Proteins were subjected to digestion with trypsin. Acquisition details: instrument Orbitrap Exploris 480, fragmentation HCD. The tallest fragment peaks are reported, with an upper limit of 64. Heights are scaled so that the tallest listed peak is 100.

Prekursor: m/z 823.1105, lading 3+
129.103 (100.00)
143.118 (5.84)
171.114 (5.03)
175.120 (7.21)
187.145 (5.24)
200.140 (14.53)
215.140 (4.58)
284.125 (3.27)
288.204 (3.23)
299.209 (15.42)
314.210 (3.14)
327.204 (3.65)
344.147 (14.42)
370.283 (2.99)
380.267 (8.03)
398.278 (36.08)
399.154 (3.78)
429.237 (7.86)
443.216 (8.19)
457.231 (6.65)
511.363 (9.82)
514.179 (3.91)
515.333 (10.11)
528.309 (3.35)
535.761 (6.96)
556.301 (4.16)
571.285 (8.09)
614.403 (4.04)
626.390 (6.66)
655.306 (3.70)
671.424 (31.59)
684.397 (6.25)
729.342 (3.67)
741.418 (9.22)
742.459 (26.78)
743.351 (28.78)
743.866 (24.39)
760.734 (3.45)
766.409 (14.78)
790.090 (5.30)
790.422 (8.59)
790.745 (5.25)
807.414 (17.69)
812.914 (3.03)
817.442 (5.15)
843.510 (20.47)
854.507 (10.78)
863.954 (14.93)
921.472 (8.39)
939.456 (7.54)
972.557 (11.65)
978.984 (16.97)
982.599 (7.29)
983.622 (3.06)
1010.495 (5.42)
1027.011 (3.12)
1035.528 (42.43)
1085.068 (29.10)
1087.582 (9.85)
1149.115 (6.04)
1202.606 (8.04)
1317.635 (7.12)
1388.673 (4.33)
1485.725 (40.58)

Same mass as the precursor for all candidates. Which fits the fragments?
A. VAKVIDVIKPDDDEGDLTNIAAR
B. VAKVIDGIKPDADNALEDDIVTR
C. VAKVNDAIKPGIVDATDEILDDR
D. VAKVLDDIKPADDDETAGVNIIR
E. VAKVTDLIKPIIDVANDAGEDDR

D

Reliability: 0.99
Fragment annotation: 143.118: a2 | 171.114: b2 | 175.120: y1 | 200.140: internal AK | 284.125: internal PAD | 288.204: y2 | 299.209: b3 | 327.204: internal VNI | 344.147: internal LDD | 370.283: a4 | 380.267: b4-H2O | 398.278: b4 | 399.154: internal PADD | 443.216: internal VLDD | 457.231: internal LDDI | 511.363: b5 | 514.179: internal PADDD | 515.333: y4 | 614.403: y5 | 626.390: b6 | 671.424: y6 | 741.418: b7 | 742.459: y7 | 766.409: y21+++ | 790.090: y22+++ | 790.422: y22+++ isotope | 807.414: y15++ | 812.914: b15++ | 817.442: precursor-NH3+++ | 843.510: y8 | 854.507: b8 | 863.954: y16++ | 921.472: y17++ | 972.557: y9 | 978.984: y18++ | 982.599: b9 | 1027.011: y19-NH3++ | 1035.528: y19++ | 1085.068: y20++ | 1087.582: y10 | 1149.115: y21++ | 1202.606: y11 | 1317.635: y12 | 1388.673: y13 | 1485.725: y14